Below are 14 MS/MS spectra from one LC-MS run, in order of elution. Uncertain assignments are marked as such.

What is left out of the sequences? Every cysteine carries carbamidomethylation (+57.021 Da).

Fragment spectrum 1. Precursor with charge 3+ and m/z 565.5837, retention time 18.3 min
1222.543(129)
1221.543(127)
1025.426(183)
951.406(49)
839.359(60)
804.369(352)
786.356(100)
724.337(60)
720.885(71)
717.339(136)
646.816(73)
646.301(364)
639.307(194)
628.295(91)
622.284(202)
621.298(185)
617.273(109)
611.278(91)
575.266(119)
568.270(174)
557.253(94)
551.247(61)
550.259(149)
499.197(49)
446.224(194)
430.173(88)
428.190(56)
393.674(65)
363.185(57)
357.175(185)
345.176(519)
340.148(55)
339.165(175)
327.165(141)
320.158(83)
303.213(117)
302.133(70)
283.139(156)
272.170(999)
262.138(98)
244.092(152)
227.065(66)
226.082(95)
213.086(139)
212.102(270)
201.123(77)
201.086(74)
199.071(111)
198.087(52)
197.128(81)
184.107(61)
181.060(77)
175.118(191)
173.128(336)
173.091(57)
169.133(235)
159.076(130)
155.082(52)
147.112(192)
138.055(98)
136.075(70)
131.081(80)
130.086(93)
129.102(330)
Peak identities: no assignments
Potential peptides: not identified

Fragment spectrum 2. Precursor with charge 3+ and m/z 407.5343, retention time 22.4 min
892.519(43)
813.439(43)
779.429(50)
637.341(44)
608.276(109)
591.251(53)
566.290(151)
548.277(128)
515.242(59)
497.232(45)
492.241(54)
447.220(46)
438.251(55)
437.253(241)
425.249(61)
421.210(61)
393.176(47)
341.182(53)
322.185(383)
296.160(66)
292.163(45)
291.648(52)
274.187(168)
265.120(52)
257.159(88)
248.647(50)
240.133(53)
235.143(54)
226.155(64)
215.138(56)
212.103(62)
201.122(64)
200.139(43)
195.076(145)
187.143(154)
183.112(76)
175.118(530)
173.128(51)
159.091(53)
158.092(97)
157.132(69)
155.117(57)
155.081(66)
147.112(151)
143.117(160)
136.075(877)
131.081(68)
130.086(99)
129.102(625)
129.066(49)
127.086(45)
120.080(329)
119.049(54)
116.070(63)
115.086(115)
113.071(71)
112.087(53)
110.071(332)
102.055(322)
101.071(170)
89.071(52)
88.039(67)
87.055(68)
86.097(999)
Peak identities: [(175.118, "y1 +R"), (274.187, "y2 +V"), (437.253, "y3 +Y"), (566.290, "y4 +E"), (637.341, "y5 +A"), (292.163, "b2 +YK"), (421.210, "b3 +E"), (158.092, "y1-17"), (257.159, "y2-17"), (548.277, "y4-18"), (492.241, "int KEYA"), (102.055, "imm(E)"), (112.087, "imm(R-17)"), (136.075, "imm(Y)")]
Potential peptides:
1. YKEYAEYVR (confidence 0.90)

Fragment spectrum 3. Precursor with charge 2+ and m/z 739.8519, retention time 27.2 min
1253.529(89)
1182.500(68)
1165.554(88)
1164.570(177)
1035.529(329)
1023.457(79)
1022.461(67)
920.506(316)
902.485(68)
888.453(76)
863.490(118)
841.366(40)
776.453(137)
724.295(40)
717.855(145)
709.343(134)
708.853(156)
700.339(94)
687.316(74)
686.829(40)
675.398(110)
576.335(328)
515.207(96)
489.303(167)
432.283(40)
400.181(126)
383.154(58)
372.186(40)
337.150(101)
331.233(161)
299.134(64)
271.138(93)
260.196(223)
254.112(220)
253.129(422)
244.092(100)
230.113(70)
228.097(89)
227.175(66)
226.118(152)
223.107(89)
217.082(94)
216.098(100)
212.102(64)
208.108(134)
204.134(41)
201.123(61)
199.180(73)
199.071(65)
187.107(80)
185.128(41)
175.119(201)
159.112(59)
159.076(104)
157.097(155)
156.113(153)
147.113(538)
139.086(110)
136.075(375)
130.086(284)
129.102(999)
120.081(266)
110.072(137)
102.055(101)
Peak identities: no assignments
Potential peptides: none found

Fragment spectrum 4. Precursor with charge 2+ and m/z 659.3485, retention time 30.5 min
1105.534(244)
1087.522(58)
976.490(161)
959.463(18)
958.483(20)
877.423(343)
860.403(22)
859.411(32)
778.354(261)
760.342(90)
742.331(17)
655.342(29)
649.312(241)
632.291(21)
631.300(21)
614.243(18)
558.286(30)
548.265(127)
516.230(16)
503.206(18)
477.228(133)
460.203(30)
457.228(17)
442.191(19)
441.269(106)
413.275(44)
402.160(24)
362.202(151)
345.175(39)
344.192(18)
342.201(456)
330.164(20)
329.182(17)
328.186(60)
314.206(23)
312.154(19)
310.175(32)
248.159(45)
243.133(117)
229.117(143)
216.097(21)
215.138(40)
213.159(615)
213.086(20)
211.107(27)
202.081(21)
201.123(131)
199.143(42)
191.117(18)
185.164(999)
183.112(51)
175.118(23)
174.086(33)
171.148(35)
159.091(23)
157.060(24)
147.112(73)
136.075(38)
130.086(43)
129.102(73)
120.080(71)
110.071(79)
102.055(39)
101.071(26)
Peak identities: no assignments
Potential peptides: unknown

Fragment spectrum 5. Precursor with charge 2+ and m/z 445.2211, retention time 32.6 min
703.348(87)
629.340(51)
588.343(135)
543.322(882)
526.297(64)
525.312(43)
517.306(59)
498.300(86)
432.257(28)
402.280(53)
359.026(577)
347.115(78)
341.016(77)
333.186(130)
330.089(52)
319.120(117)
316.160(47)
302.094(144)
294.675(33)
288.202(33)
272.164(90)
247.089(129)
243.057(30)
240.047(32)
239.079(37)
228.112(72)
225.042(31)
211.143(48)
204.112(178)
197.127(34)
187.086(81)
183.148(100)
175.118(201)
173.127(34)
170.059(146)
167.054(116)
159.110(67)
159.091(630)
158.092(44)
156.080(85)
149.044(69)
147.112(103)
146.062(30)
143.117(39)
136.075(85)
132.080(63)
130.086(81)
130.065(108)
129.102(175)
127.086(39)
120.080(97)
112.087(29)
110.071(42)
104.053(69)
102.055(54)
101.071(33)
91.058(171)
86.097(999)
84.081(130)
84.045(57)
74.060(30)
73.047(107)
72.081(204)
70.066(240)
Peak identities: no assignments
Potential peptides: no reliable match

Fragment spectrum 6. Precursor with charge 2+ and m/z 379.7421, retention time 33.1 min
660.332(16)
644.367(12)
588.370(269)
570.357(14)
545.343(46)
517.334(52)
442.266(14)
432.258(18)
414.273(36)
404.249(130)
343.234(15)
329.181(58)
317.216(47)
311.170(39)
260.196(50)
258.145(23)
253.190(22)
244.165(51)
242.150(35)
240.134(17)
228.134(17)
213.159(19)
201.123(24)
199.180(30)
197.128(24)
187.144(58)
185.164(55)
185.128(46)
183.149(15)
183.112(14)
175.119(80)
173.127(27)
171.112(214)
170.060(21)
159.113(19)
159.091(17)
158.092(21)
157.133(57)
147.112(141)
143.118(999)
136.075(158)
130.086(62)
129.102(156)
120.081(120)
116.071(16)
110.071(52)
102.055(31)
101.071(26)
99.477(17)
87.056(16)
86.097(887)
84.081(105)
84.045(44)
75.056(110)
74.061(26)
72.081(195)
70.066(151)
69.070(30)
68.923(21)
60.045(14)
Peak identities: [(147.112, "y1 +K"), (260.196, "y2 +L"), (317.216, "y3 +G"), (404.249, "y4 +S"), (517.334, "y5 +L"), (588.370, "y6 +A"), (171.112, "b2 +GI"), (242.150, "b3 +A"), (442.266, "b5 +LS"), (129.102, "y1-18"), (130.086, "y1-17"), (570.357, "y6-18"), (143.118, "a2"), (414.273, "a5"), (157.133, "int IA-28"), (173.127, "int LS-28"), (183.112, "int LS-18"), (185.128, "int IA"), (201.123, "int LS"), (240.134, "int LSG-18"), (258.145, "int LSG"), (329.181, "int ALSG"), (60.045, "imm(S)"), (84.081, "imm(K-17)"), (86.097, "imm(L/I)")]
Potential peptides:
1. GIALSGLK (confidence 0.90)

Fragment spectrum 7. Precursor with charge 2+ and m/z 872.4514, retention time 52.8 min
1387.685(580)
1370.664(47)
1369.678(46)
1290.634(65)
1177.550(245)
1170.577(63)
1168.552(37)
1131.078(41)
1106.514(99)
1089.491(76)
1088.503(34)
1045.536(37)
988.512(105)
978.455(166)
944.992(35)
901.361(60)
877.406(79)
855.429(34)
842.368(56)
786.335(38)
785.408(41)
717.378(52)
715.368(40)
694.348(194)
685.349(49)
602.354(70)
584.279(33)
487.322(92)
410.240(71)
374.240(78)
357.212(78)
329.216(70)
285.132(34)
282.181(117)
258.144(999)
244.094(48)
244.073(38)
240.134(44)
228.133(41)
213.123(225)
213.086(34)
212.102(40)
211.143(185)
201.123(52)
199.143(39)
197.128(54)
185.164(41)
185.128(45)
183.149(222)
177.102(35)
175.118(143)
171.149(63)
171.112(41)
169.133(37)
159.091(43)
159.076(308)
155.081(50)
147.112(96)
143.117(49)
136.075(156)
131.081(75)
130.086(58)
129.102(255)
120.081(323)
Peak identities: no assignments
Potential peptides: no confident match

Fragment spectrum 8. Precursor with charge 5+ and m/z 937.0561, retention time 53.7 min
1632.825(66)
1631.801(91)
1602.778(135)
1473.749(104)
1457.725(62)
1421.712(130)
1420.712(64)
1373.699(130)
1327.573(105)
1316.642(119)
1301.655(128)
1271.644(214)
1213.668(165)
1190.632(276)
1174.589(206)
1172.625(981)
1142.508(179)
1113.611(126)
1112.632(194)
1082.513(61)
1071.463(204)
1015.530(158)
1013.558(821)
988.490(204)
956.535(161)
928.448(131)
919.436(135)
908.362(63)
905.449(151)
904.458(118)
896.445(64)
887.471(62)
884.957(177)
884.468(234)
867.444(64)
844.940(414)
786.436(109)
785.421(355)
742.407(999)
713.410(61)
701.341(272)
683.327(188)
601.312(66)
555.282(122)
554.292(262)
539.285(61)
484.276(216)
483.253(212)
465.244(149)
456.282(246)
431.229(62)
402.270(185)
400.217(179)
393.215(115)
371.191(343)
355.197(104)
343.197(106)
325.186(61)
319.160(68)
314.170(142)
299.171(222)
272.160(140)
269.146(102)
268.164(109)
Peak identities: no assignments
Potential peptides: no peptide assigned

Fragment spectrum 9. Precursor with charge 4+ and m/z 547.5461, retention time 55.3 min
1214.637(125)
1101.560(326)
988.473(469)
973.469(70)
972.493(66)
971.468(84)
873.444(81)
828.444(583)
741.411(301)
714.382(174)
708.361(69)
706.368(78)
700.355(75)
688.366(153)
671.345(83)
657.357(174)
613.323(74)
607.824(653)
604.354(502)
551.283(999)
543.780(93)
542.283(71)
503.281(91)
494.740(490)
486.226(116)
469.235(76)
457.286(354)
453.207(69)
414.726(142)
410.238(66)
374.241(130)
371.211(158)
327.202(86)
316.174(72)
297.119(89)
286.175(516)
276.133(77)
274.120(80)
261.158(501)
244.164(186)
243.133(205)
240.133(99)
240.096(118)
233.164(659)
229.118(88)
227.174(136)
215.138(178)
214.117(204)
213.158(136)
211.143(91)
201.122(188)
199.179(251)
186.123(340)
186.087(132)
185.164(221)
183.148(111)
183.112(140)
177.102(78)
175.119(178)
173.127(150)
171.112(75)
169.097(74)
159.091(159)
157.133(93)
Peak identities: no assignments
Potential peptides: unidentified

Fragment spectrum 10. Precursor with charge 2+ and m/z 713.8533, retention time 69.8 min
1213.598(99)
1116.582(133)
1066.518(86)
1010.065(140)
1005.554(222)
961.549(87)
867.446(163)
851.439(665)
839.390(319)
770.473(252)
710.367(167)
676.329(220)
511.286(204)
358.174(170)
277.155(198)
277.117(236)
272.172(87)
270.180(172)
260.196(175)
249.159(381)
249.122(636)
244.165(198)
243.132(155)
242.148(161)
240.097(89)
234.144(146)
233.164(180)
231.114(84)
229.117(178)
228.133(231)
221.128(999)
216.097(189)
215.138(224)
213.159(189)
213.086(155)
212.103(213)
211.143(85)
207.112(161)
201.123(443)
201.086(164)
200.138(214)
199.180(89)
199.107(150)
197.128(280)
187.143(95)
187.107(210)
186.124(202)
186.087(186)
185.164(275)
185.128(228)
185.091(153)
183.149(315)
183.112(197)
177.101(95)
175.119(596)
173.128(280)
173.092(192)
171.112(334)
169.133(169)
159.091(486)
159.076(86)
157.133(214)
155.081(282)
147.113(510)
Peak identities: no assignments
Potential peptides: no reliable match

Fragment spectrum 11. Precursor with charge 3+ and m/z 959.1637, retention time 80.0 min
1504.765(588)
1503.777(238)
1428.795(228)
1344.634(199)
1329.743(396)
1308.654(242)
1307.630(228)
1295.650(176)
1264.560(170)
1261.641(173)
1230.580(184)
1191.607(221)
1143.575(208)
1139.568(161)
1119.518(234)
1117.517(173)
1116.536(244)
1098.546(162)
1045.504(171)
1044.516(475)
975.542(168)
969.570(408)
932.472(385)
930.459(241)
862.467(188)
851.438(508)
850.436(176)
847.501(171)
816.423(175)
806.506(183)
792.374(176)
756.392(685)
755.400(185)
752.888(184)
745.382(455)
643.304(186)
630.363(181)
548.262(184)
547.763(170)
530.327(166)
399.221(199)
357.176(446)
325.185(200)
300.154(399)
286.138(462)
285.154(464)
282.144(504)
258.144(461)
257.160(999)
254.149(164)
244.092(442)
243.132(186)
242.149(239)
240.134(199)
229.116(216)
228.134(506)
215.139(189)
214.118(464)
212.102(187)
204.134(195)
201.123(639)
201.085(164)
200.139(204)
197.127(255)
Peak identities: no assignments
Potential peptides: unknown

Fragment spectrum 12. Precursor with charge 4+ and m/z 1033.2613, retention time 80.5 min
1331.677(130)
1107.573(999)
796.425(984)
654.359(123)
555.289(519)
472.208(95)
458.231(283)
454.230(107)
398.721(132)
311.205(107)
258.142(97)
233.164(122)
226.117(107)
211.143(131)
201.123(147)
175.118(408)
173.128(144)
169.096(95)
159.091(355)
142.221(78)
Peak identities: no assignments
Potential peptides: unknown

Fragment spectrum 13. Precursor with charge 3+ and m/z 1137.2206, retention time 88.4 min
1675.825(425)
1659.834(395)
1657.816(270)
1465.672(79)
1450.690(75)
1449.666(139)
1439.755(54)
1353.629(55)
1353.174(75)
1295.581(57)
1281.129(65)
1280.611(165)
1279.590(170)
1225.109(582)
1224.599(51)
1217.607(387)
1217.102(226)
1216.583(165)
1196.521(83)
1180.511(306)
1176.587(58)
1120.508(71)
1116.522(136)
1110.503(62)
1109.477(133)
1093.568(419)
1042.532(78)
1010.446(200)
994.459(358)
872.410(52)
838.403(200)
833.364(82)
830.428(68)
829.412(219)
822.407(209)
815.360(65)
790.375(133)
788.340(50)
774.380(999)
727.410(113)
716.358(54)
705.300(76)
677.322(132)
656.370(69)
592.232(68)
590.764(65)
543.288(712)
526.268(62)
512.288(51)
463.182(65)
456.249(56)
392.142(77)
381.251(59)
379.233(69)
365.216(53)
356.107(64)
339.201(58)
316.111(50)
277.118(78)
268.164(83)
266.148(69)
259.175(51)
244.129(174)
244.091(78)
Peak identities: no assignments
Potential peptides: not identified

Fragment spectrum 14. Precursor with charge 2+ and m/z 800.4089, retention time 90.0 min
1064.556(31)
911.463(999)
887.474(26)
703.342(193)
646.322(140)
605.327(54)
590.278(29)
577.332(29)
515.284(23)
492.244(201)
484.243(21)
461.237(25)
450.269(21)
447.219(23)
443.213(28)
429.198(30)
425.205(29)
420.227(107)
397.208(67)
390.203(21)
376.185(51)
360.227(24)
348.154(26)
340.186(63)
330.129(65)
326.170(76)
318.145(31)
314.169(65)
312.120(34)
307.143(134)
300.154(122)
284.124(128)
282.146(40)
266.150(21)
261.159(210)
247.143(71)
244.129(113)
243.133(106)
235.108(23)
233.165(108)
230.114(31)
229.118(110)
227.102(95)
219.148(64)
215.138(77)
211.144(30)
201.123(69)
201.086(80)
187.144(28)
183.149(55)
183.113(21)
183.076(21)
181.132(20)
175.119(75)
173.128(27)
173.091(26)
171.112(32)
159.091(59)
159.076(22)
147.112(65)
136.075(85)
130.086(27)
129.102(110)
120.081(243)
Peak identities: no assignments
Potential peptides: no confident match

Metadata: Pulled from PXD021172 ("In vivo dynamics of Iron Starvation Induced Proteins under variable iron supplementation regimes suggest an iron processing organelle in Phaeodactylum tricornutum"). Organism: Phaeodactylum tricornutum. Sample details: material: cells. Proteolytic enzyme: trypsin. The mass spectrometer was Q Exactive Plus.